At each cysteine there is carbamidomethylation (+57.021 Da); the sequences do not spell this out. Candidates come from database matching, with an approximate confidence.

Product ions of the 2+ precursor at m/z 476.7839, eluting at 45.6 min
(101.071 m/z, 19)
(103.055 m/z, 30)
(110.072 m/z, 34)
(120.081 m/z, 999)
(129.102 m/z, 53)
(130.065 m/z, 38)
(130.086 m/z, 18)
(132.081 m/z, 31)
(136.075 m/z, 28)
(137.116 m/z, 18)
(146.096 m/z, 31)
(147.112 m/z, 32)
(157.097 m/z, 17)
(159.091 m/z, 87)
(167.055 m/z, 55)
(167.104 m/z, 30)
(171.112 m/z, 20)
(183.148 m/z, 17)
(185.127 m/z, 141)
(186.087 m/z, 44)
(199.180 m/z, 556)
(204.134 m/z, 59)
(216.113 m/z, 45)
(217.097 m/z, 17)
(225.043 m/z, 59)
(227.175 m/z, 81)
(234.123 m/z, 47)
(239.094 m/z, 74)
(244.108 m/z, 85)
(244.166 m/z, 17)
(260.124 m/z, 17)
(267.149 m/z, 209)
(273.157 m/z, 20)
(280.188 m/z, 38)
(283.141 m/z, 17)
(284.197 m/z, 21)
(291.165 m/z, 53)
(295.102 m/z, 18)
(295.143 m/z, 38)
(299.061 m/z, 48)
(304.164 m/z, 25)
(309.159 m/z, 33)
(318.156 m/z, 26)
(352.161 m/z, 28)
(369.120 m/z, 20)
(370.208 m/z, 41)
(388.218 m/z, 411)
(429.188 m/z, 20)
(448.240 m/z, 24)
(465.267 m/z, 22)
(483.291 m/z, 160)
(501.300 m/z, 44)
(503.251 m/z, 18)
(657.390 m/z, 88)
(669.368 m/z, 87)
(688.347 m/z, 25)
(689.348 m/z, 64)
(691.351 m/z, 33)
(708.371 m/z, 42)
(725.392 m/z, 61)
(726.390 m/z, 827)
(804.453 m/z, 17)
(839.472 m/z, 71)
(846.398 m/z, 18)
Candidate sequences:
1) LIGWGQIR(+10) - 99%
PTMs: a heavy SILAC label on R8 | Molecular formula: C38[13C]6H71N9[15N]4O10 | Theoretical neutral mass: 951.5530 Da | Error: +0.3 ppm | Share of listed intensity explained: 38% | Neutral mass: 951.553 Da
Fragment assignments: Q immonium (101.071) | W immonium (159.091) | y1 (185.127) | a2 (199.180) | b2 (227.175) | b3 (284.197) | internal-GWGQ (429.188) | y4 (483.291) | y5 (669.368) | y6 (726.390) | y7 (839.472)

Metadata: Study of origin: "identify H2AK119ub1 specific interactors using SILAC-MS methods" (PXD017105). Sample from Homo sapiens. Conditions of this sample: strain: HEK293T; material: nuclear extract pull-down; extract: mononucleosome pull-down, in-gel digest; bait: H2AK119ub1 mononucleosome and unmodified H2A mononucleosome mixed. The digest was prepared with trypsin. The measurements used Q Exactive as the mass spectrometer and HCD for fragmentation.